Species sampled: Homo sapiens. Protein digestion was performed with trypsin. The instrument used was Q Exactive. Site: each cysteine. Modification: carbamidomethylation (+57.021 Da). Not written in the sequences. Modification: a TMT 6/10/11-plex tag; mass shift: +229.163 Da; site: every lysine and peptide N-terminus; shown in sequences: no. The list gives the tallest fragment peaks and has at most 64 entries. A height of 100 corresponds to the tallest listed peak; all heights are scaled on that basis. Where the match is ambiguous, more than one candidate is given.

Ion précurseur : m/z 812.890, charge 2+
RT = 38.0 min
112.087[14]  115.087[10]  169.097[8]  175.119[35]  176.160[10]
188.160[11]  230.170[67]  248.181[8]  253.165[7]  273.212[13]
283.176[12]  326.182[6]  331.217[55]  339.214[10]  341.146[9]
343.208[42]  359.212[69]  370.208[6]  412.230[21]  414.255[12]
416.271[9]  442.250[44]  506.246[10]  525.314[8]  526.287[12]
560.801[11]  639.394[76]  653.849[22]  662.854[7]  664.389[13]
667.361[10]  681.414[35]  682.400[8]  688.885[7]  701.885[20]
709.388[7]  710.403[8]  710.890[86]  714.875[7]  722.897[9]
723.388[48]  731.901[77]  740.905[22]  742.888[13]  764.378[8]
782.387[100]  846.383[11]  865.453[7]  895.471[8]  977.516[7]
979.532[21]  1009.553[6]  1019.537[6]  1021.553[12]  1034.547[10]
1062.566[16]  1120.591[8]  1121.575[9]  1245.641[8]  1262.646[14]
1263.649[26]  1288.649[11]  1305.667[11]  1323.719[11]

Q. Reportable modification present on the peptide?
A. Yes, the peptide carries oxidation on M2 and phosphorylation on S8.

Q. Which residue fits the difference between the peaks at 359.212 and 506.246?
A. It works out to 147.034, which fits methionine (M) with oxidation (residue mass 147.035).

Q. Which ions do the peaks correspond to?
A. imm R-NH3 at 112.087; y1 at 175.119; intact tag at 230.170; y3-NH3 at 326.182; a1 at 331.217; internal PQD at 341.146; y3 at 343.208; b1 at 359.212; y4-H3PO4 at 412.230; b2-CH4SO at 442.250; b2 at 506.246; b4-CH4SO at 667.361; y6-H3PO4 at 681.414; b5-CH4SO at 782.387; b5 at 846.383; b6-CH4SO at 895.471; y9-H3PO4 at 1021.553

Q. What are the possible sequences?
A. EM[Oxidation]PQDLRS[Phospho]PAR
Conf.: 99%

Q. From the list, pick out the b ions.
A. b1, b2 and b5.

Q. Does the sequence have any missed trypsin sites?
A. Total missed: 1 (after R7).

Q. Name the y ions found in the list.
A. y1 and y3.